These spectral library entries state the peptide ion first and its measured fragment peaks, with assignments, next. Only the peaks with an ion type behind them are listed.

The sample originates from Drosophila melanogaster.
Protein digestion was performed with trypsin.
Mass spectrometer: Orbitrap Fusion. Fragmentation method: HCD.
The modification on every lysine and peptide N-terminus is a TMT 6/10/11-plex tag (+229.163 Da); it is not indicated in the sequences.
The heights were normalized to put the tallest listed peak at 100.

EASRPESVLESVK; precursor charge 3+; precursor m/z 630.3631
227.103 19 int(PE)
230.170 97 intact tag
296.124 19 int(PES-H2O)
314.135 12 int(PES)
331.218 14 a1
337.195 31 b4 2+
359.213 30 b1
376.276 97 y1
430.250 21 b2
450.243 28 b6 2+
475.344 37 y2
485.245 12 b7-NH3 2+
493.759 19 b7 2+
517.282 20 b3
543.293 16 b8 2+
562.377 100 y3
599.835 23 b9 2+
624.361 20 precursor-H2O 3+
656.357 85 b4-NH3
664.357 56 b10 2+
673.383 9 b4
673.409 14 y4-H2O
691.420 76 y4
698.868 18 b11-H2O 2+
707.873 39 b11 2+
757.407 13 b12 2+
765.940 29 y12 2+
804.504 63 y5
882.451 17 b6-NH3
903.573 15 y6
969.485 31 b7-NH3
990.604 21 y7
1068.553 18 b8-NH3
1216.700 26 y9
1299.712 9 a10
1327.707 13 b10
Confidence: 0.99

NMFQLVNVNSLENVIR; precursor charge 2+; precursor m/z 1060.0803
158.092 5 y1-NH3
175.119 43 y1
186.124 8 int(VN-CO)
214.118 14 int(VN)
230.170 76 intact tag
244.092 5 int(EN)
271.176 10 y2-NH3
288.203 12 y2
316.218 20 a1
344.213 100 b1
444.208 7 int(NSLE)
447.258 36 a2
475.253 70 b2
484.287 13 y4-NH3
501.314 41 y4
594.327 20 a3
622.322 60 b3
630.358 6 y5
722.385 22 a4
733.353 7 b4-NH3
750.380 93 b4
830.472 10 y7
835.470 12 a5
863.464 49 b5
927.486 6 y8-NH3
944.515 19 y8
962.533 36 b6
1043.589 12 y9
1051.568 12 precursor-NH3 2+
1052.067 26 precursor-NH3 2+ isotope
1076.574 22 b7
1140.601 8 y10-NH3
1157.629 33 y10
1175.643 13 b8
1256.694 36 y11
1369.777 24 y12
1370.782 28 y12 isotope
1480.812 7 y13-NH3
1497.833 14 y13
1498.837 18 y13 isotope
1644.903 12 y14
1645.906 19 y14 isotope
1775.939 5 y15
1776.945 11 y15 isotope
Confidence: 0.99